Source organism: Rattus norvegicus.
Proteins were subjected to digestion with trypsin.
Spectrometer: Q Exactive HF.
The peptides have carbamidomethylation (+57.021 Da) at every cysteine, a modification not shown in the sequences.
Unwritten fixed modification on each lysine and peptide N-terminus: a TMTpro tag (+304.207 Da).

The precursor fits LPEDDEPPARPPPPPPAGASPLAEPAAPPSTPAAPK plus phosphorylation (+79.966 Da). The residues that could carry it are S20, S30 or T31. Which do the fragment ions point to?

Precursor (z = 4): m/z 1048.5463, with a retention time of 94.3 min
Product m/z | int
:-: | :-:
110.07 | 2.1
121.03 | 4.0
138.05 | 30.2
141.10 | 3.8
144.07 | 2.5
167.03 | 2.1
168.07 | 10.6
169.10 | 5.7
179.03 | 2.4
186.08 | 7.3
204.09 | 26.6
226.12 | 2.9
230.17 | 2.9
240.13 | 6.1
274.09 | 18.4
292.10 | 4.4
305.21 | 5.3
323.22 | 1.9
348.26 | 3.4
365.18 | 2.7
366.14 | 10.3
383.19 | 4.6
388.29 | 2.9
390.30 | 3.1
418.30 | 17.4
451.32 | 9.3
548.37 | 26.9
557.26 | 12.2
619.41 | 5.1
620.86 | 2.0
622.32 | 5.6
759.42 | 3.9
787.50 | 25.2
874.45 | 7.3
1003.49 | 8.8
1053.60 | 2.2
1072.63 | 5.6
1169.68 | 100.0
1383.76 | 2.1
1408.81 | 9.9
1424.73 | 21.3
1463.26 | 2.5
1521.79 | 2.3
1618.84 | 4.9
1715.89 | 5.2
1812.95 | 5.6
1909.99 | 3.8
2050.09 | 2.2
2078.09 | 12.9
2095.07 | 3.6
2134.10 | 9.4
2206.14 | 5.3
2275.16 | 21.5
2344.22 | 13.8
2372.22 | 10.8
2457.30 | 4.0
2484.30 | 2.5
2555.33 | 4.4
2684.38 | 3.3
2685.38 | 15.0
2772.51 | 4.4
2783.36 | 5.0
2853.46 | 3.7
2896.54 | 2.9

Site = S20; peptide = LPEDDEPPARPPPPPPAGAS(+79.97)PLAEPAAPPSTPAAPK. A fit to y8 at 1072.63, y9 at 1169.68 and y12 at 1408.81 is obtained with S20 and not with S30. Localization to S20 is in line with y8 at 1072.63, y9 at 1169.68 and y12 at 1408.81; localization to T31 is not.

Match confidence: 0.99
Peak assignments: 451.32 -> y1, 548.37 -> y2, 619.41 -> y3, 787.50 -> y5, 1072.63 -> y8, 1169.68 -> y9, 620.86 -> y10^2, 1408.81 -> y12, 418.30 -> b1, 759.42 -> b4, 874.45 -> b5, 1003.49 -> b6, 1424.73 -> b10, 1521.79 -> b11, 1618.84 -> b12, 1715.89 -> b13, 1812.95 -> b14, 1909.99 -> b15, 2078.09 -> b17, 2206.14 -> b19, 2783.36 -> b24, 2555.33 -> y24-18, 2275.16 -> b20-98, 2372.22 -> b21-98, 2685.38 -> b24-98, 2853.46 -> b26-98, 390.30 -> a1, 2050.09 -> a17, 141.10 -> int(PA-28), 169.10 -> int(PA), 226.12 -> int(PAG), 240.13 -> int(PAA), 383.19 -> int(PPST), 305.21 -> intact tag